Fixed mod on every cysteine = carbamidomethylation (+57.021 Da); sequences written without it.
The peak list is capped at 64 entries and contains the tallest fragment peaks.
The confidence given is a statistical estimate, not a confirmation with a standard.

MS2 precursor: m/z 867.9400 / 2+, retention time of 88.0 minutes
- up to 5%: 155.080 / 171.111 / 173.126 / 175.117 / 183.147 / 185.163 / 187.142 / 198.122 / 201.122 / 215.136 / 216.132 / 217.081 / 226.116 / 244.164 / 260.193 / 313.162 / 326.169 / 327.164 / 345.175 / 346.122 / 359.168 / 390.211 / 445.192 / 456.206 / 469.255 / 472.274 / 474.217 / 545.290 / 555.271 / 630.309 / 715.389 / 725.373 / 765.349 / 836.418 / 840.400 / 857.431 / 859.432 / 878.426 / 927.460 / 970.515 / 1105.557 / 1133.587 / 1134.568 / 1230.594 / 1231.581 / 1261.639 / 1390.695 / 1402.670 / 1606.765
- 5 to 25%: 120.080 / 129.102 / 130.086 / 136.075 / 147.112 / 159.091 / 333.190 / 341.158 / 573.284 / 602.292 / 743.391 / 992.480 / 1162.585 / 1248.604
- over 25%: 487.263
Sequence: KSEEVGINLYDPGWK
Posterior probability: 0.99
Mods: none; Elemental formula: C79H119N19O25; Matched intensity: 88%; Bond coverage: 14 of 14; Neutral mass: 1733.865 Da; Residues whose order the peaks leave open: none
Labelled peaks: y1 (147.112), y2 (333.190), y3 (390.211), y4 (487.263), y5 (602.292), y6 (765.349), y7 (878.426), y8 (992.480), y9 (1105.557), y10 (1162.585), y11 (1261.639), y12 (1390.695), y14 (1606.765), b2 (216.132), b3 (345.175), b4 (474.217), b5 (573.284), b6 (630.309), b7 (743.391), b8 (857.431), b9 (970.515), b10 (1133.587), b11 (1248.604), b13 (1402.670), y1-H2O (129.102), y1-NH3 (130.086), y4-H2O (469.255), b2-H2O (198.122), b3-H2O (327.164), b4-H2O (456.206), b5-H2O (555.271), b7-H2O (725.373), b8-NH3 (840.400), b11-H2O (1230.594), b11-NH3 (1231.581), a5 (545.290), a7 (715.389), precursor-NH3++ (859.432), internal PG (155.080), internal GI (171.111), internal SE (217.081), internal PGW (341.158), internal SEE (346.122), internal SEEV (445.192), immonium Y (136.075), immonium W (159.091)

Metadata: Digestion was done with trypsin. Fragment spectra were generated by HCD and measured on Q Exactive Plus.